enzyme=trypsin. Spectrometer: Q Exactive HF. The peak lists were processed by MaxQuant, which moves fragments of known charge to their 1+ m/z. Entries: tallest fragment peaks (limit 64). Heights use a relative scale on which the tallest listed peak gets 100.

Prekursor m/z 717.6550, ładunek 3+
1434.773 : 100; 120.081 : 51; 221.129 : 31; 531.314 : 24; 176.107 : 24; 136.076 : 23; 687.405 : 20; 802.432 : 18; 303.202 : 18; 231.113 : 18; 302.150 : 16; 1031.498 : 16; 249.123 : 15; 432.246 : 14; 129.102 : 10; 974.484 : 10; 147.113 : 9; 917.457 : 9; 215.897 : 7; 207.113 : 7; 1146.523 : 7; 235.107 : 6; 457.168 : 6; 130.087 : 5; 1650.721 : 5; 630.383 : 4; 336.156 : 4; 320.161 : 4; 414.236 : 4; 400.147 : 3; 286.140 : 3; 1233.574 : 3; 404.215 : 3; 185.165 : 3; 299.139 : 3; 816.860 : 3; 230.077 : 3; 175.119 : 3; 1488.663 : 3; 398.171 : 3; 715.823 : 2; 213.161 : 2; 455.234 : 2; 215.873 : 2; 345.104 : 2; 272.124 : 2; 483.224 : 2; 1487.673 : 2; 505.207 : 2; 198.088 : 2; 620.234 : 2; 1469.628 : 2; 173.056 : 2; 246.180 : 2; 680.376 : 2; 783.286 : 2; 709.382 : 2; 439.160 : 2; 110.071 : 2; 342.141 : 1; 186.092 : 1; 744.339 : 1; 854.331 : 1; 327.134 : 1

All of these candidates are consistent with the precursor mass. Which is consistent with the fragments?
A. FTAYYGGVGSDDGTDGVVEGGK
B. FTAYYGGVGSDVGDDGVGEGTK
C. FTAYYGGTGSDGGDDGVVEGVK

It's C: FTAYYGGTGSDGGDDGVVEGVK. Matching the b and y ions to the spectrum gives 4 for A, 4 for B and 16 for C.

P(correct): 99%
Peak assignments:
| m/z | ion |
|---|---|
| 147.113 | y_1 |
| 246.180 | y_2 |
| 303.202 | y_3 |
| 432.246 | y_4 |
| 531.314 | y_5 |
| 630.383 | y_6 |
| 687.405 | y_7 |
| 802.432 | y_8 |
| 917.457 | y_9 |
| 974.484 | y_10 |
| 1031.498 | y_11 |
| 1146.523 | y_12 |
| 1233.574 | y_13 |
| 249.123 | b_2 |
| 320.161 | b_3 |
| 483.224 | b_4 |
| 129.102 | y_1-H2O |
| 130.087 | y_1-NH3 |
| 414.236 | y_4-H2O |
| 715.823 | y_16-H2O^2 |
| 1487.673 | y_17-H2O |
| 1488.663 | y_17-NH3 |
| 744.339 | y_17-H2O^2 |
| 1650.721 | y_18-H2O |
| 231.113 | b_2-H2O |
| 302.150 | b_3-H2O |
| 221.129 | a_2 |
| 173.056 | DG internal |
| 207.113 | AY-CO internal |
| 230.077 | DGG internal |
| 235.107 | AY internal |
| 272.124 | DGV internal |
| 286.140 | VEG internal |
| 299.139 | YY-CO internal |
| 327.134 | YY internal |
| 336.156 | TAY internal |
| 345.104 | DGGD internal |
| 398.171 | AYY internal |
| 120.081 | imm(F) |
| 136.076 | imm(Y) |